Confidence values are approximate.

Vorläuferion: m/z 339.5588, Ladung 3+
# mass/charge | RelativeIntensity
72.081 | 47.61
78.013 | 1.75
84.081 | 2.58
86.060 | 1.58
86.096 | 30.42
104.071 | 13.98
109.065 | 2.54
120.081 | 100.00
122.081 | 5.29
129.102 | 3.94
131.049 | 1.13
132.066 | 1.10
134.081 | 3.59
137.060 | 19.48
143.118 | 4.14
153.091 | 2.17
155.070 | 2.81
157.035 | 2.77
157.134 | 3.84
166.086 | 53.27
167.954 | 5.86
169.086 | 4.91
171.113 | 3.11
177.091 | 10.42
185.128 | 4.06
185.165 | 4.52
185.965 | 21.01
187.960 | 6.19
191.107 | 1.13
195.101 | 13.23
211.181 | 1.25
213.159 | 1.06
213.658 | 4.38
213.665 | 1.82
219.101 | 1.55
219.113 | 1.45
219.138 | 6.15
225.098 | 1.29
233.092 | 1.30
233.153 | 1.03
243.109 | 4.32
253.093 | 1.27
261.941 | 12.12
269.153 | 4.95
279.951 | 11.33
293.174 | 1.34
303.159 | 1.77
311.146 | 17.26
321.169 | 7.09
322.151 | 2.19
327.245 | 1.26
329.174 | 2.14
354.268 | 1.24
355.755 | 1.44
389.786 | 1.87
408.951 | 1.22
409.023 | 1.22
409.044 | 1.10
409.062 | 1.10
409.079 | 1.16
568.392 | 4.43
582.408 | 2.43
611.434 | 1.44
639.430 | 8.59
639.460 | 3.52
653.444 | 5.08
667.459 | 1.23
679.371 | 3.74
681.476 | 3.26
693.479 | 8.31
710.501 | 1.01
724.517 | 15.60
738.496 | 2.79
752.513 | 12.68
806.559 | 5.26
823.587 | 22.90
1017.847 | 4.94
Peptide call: VARKLALVF 0.95
Modified residues: none | Precursor mass error: +0.3 ppm | Share of listed intensity explained: 51% | Bonds covered: 5 of 8 | Residues the ladder does not order: V1-A2, R3-L5
What each peak is: y1 (166.086); b2 (171.113); b5 (568.392); b6 (639.430); b7 (752.513); a2 (143.118); a6 (611.434); a7 (724.517); internal LA-CO (157.134); internal LA (185.128); internal LV-CO (185.165); internal LV (213.159); imm V (72.081); imm K-NH3 (84.081); imm L/I (86.096); imm F (120.081)

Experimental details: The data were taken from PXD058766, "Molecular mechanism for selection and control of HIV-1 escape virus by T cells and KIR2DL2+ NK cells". Organisms in this study: Homo sapiens and Human immunodeficiency virus 1. Conditions of this sample: strain: CD4.221-C*12:02; material: B lymphoblastoid cells; treatment: HIV-1 NL4-3 PolV472A infection; genotype: virus Pol V472A mutant; time: 3 days post infection; extract: HLA class I peptides (W6/32 immunoprecipitation); fraction: odd fraction pool. Protease digestion: not performed. The measurements were made on Q Exactive HF.